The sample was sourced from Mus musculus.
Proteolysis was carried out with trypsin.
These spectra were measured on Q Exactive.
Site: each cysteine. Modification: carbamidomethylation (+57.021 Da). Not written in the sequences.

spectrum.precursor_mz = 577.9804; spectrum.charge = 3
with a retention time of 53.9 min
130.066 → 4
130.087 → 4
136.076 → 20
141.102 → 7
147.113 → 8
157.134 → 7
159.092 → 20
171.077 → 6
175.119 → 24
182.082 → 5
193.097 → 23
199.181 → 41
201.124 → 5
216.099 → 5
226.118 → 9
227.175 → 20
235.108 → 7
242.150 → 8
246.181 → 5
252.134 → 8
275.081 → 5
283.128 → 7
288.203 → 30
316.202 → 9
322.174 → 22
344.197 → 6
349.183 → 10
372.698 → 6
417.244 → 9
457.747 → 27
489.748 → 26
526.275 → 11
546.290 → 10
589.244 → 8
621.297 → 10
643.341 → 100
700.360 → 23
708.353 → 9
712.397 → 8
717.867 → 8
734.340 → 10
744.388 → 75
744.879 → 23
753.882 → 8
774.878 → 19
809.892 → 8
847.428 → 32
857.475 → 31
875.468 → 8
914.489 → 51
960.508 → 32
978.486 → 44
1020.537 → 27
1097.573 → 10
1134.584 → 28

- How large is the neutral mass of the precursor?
  It comes to 1730.919 Da, via (m/z − 1.00728) × 3.

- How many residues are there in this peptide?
  A total of 15 residues.

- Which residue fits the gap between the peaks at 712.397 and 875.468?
  The gap equals 163.071 and corresponds to tyrosine (Y), which has a residue mass of 163.063.

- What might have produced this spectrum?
  #1 ILAGDKNYITPEELR	99%

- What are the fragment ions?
  136.076 [Imm-Y] | 175.119 [y1] | 199.181 [a2] | 227.175 [b2] | 242.150 [int(LAG)] | 288.203 [y2] | 322.174 [y5++] | 372.698 [y6++] | 417.244 [y3] | 546.290 [y4] | 643.341 [y5] | 712.397 [b7] | 717.867 [y12++] | 744.388 [y6] | 744.879 [y13-NH3++] | 857.475 [y7] | 875.468 [b8] | 1020.537 [y8] | 1134.584 [y9]

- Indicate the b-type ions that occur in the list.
  b2, b7 and b8.

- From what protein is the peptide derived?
  Alpha-actinin-3 (Actn3, O88990), residues 843 to 857.